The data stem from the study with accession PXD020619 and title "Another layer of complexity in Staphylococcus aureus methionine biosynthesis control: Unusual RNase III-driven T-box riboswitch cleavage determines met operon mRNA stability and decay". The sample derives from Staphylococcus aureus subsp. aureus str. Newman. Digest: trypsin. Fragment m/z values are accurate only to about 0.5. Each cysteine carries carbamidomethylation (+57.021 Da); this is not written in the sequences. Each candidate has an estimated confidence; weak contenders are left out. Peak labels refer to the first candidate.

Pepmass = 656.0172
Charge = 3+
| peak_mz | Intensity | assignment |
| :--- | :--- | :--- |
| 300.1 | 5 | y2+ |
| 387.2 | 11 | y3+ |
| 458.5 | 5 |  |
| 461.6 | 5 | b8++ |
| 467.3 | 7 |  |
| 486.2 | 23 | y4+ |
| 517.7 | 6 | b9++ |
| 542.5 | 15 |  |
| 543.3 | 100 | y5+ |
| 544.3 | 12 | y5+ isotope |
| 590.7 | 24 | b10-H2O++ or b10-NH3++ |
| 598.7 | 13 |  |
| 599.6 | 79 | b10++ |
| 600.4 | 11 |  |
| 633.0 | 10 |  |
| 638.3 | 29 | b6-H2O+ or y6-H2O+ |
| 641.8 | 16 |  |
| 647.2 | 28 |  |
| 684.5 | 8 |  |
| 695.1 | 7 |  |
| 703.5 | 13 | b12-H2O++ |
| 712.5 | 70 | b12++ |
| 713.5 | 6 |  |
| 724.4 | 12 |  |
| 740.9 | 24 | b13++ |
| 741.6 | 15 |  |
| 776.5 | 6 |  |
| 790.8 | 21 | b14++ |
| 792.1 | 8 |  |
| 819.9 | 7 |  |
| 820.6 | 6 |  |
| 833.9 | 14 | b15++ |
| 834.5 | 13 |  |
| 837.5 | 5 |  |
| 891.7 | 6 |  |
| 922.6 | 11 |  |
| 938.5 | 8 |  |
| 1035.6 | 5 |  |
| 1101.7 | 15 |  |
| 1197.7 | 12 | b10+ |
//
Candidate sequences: {"ALNQNDK[Label:13C(6)15N(2)]ELYILGVSDR[Label:13C(6)15N(4)]": "high, 99%"}
Mods: a heavy SILAC label on K7 and a heavy SILAC label on R17; Chemical formula: C72[13C]12H138N18[15N]6O29; Monoisotopic mass: 1965.0286 Da; Error: +0.6 ppm; Protein match: Anti-sigma-B factor antagonist (rsbV, P66837); Position in protein: 69-85; Taxon: Staphylococcus aureus; Order not fixed by the main ion series: A1-E8, D16-R17